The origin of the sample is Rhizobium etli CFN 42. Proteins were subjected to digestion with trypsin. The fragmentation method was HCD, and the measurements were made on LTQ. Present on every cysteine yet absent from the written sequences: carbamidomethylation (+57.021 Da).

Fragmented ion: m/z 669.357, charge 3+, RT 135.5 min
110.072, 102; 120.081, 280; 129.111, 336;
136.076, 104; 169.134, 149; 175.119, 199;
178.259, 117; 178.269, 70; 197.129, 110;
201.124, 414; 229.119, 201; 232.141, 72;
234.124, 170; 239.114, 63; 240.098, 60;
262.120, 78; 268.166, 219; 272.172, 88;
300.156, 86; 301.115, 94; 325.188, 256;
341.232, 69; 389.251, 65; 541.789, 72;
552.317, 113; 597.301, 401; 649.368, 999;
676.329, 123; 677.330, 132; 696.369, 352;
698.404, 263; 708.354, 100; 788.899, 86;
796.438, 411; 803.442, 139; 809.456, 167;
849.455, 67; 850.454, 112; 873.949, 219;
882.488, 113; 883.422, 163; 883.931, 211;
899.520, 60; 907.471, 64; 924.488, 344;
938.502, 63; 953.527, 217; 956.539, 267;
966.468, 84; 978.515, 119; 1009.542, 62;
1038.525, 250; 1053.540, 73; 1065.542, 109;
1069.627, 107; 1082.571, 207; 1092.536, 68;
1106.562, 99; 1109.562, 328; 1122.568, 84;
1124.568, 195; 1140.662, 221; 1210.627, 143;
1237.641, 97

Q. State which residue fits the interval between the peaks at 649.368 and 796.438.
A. The gap amounts to 147.070; the matching residue is phenylalanine (F) at residue mass 147.068.

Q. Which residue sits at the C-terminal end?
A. Residue: arginine (R).

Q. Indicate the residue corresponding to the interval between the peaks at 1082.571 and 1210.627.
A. A difference of 128.056 is observed; it matches glutamine (Q), residue mass 128.059.

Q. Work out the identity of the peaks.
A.
  175.119 y1
  389.251 y3
  552.317 y4
  649.368 y5
  325.188 y5(2+)
  796.438 y6
  924.488 y7
  1053.540 y8
  1124.568 y9
  341.232 b3
  698.404 b6
  882.488 b8
  953.527 b9
  1082.571 b10
  541.789 b10(2+)
  1210.627 b11
  907.471 y7-NH3
  1106.562 y9-H2O
  1065.542 b10-NH3
  597.301 b11-NH3(2+)
  120.081 imm(F)
  136.076 imm(Y)

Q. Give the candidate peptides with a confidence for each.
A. AIRPM(ox)LPSAEQFPYTLR [confident]

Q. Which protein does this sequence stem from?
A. Polyribonucleotide nucleotidyltransferase (pnp, Q2KE00), residues 411 to 427.

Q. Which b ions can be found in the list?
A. b3, b6, b8, b9, b10 and b11.

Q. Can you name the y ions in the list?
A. y1, y3, y4, y5, y6, y7, y8 and y9.

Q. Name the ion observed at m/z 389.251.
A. At m/z 389.251 the ion is y3, which denotes the last 3 residues (TLR), charge 1+.